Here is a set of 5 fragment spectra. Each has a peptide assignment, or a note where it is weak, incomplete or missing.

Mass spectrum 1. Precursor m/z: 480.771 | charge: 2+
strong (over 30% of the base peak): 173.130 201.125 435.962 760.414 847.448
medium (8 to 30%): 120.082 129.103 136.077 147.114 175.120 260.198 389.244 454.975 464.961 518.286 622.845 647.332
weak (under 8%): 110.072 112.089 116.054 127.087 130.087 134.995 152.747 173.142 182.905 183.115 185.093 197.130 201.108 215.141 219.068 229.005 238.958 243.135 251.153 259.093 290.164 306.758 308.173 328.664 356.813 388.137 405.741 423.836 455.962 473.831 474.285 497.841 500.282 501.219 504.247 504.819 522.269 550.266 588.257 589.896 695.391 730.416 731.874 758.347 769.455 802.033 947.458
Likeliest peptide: ISLEEQ[+0.9840]LK
Confidence: firm
Alternative assignments: none
Theoretical neutral mass: 959.5175 Da; Species: Homo sapiens
Marked peaks: y7 (847.448), y6 (760.414), a2 (173.130), b2 (201.125), y5 (647.332), y1 (147.114), y1-H2O (129.103), y4 (518.286), y2 (260.198), y3 (389.244), int LE-CO (215.141), int LEEQ[+0.9840] (501.219), int LE (243.135), b2-H2O (183.115), y1-NH3 (130.087), int EEQ[+0.9840] (388.137), int EE (259.093)

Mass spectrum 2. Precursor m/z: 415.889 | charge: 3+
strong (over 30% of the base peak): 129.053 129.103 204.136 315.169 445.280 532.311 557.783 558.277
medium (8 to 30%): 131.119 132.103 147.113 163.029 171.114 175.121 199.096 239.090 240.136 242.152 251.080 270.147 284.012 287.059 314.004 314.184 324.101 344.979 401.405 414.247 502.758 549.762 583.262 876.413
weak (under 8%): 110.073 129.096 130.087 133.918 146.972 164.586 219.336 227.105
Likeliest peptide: LQKDNDSLQGK
Confidence: firm
Alternative assignments: none
Theoretical neutral mass: 1244.6361 Da; Species: Homo sapiens
Marked peaks: y10-NH3++ (558.277), y5 (532.311), y1-H2O (129.103), y2 (204.136), y10-H2O++ (557.783), y4 (445.280), y3-NH3 (315.169), y9++ (502.758), y8 (876.413), b2 (242.152), y1 (147.113), y3-H2O (314.184), y1-NH3 (130.087)

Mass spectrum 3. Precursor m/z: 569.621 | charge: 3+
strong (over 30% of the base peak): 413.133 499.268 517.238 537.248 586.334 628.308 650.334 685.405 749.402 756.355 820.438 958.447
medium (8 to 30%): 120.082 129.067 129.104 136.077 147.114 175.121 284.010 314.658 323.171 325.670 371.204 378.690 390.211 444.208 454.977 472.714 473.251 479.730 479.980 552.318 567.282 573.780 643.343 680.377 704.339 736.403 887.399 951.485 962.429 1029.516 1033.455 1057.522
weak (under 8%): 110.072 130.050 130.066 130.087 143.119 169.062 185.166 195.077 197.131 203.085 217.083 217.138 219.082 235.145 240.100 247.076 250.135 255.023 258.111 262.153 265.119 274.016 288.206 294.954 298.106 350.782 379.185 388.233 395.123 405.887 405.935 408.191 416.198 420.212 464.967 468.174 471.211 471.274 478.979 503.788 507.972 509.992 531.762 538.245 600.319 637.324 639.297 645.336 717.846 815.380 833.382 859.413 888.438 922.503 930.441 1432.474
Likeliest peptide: RDVQEQMAVLM[+15.9949]QSR
Confidence: firm
Alternative assignments: none
Theoretical neutral mass: 1705.8240 Da; Species: Homo sapiens
Marked peaks: b6 (756.355), y5 (650.334), b4 (499.268), y6 (749.402), b5 (628.308), y7 (820.438), y5-CH4SO (586.334), y6-CH4SO (685.405), y4 (537.248), b8 (958.447), b7 (887.399), b3 (371.204), b9 (1057.522), b6++ (378.690), y4-CH4SO (473.251), b7++ (444.208), y3 (390.211), y8 (951.485), y5++ (325.670), a9 (1029.516), b5++ (314.658), y1 (175.121), b8++ (479.730), a7 (859.413), int QE (258.111), int QE-H2O (240.100), y9-NH3++ (531.762), y2 (262.153), b8-NH3++ (471.211), b4++ (250.135), int MA (203.085)

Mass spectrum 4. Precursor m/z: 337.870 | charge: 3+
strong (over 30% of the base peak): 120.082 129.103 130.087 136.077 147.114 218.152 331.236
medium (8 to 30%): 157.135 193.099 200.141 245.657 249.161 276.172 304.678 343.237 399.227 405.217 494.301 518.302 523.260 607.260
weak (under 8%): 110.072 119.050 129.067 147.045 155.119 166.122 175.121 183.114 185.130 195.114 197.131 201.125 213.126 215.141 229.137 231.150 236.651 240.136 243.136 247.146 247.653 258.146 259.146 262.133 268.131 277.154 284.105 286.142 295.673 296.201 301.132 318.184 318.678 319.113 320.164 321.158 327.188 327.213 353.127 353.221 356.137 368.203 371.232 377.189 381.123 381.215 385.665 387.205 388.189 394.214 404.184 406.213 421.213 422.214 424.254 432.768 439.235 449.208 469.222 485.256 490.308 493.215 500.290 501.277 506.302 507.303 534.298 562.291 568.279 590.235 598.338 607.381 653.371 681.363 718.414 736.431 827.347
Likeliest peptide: FKELYLAK
Confidence: firm
Alternative assignments: none
Theoretical neutral mass: 1010.5801 Da; Species: Homo sapiens
Marked peaks: Imm-Y (136.077), y2 (218.152), Imm-F (120.082), y1 (147.114), y1-H2O (129.103), y3 (331.236), y1-NH3 (130.087), b3 (405.217), int LA-CO (157.135), b4 (518.302), b2 (276.172), y4 (494.301), y2-H2O (200.141), int LY-CO (249.161), int LA (185.130), b5 (681.363), y2-NH3 (201.125), a4 (490.308), b3-H2O (387.205), int LY (277.154), int KE-H2O (240.136), int KELY (534.298), int EL (243.136), int KEL (371.232), y7++ (432.768), y7-NH3++ (424.254), y6 (736.431), y3++ (166.122), a5 (653.371), y5 (607.381), int KEL-H2O (353.221), b2-NH3 (259.146), int EL-CO (215.141), y6-H2O (718.414), prec++ (506.302), b4-H2O (500.290), int KE (258.146), y4++ (247.653), b3-NH3 (388.189), b4-NH3 (501.277)

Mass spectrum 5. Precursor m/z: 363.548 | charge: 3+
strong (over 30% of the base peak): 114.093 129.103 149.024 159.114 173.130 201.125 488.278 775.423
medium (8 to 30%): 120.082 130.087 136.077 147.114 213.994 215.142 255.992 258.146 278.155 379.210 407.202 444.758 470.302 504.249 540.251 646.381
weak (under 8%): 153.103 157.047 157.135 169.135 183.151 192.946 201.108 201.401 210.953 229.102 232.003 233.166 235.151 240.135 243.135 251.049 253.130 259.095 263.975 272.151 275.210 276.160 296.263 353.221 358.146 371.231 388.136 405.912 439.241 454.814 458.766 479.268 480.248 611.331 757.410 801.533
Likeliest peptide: TVLEEKLEK
Confidence: tentative
Alternative assignments: ISLEEQ[+0.9840]LKK, tentative
Another sequence also explains some of the peaks.
Marked peaks (best match): a2 (173.130), y6 (775.423), y1-H2O (129.103), b2 (201.125), y1 (147.114), y5 (646.381), y2-H2O (258.146), y7++ (444.758), y1-NH3 (130.087), y6-H2O++ (379.210), y6-H2O (757.410), y2 (276.160), y3-H2O (371.231)

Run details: The sample originates from Homo sapiens. Cleavage enzyme: trypsin. Dissociation method: HCD.